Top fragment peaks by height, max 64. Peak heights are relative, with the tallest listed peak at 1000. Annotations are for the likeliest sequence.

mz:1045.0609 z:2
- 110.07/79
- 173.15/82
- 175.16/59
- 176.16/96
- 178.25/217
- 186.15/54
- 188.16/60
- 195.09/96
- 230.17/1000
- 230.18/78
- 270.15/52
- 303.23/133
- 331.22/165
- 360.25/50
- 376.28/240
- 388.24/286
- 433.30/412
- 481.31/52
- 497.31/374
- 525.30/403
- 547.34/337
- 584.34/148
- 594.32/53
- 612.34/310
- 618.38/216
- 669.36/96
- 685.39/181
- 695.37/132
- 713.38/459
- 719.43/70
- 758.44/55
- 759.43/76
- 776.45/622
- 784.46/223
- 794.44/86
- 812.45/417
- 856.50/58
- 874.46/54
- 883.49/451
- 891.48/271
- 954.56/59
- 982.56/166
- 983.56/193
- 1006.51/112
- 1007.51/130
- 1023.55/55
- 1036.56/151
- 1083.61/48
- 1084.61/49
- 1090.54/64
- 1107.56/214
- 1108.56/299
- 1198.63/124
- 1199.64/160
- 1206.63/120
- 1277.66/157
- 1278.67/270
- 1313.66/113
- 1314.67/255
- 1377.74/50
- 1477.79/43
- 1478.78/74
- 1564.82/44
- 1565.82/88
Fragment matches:
- y1 +K[TMT6plex], 376.28
- y2 +G, 433.30
- y3 +N, 547.34
- y4 +A, 618.38
- y5 +T, 719.43
- y6 +G, 776.45
- y7 +D, 891.48
- y8 +D, 1006.51
- y9 +T, 1107.56
- y10 +V, 1206.63
- y11 +A, 1277.66
- y13 +TV, 1477.79
- y14 +S, 1564.82
- b1 +[TMT6plex]-T, 331.22
- b2 +G, 388.24
- b3 +H, 525.30
- b4 +S, 612.34
- b5 +T, 713.38
- b6 +V, 812.45
- b7 +A, 883.49
- b8 +V, 982.56
- b9 +T, 1083.61
- b10 +D, 1198.63
- b11 +D, 1313.66
- y6-H2O, 758.44
- y6-NH3, 759.43
- y7-NH3, 874.46
- y9-NH3, 1090.54
- b4-H2O, 594.32
- b5-H2O, 695.37
- b6-H2O, 794.44
- a1, 303.23
- a2, 360.25
- a3, 497.31
- a4, 584.34
- a5, 685.39
- a6, 784.46
- a8, 954.56
- GH internal, 195.09
- Imm-H, 110.07
- tag ion, 230.17
- b8 M+1, 983.56
- y8 M+1, 1007.51
- b9 M+1, 1084.61
- b10 M+1, 1199.64
- y13 M+1, 1478.78
Peptide: [TMT6plex]-TGHSTVAVTDDGTANGK[TMT6plex]
Estimated confidence: 99%
Precursor error: +10.5 ppm
Bonds covered: 16 of 16
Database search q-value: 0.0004
Protein: IMP dehydrogenase (Dhaf_3214, B8G1I1)
Protein positions: 126-142
Protein's organism: Desulfitobacterium hafniense
Precursor neutral mass: 2088.107 Da

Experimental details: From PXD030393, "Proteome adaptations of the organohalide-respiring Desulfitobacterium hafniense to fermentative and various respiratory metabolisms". Derived from Desulfitobacterium hafniense DCB-2. Proteins were digested with trypsin. MS2 spectra: HCD, acquired on Orbitrap Fusion Lumos.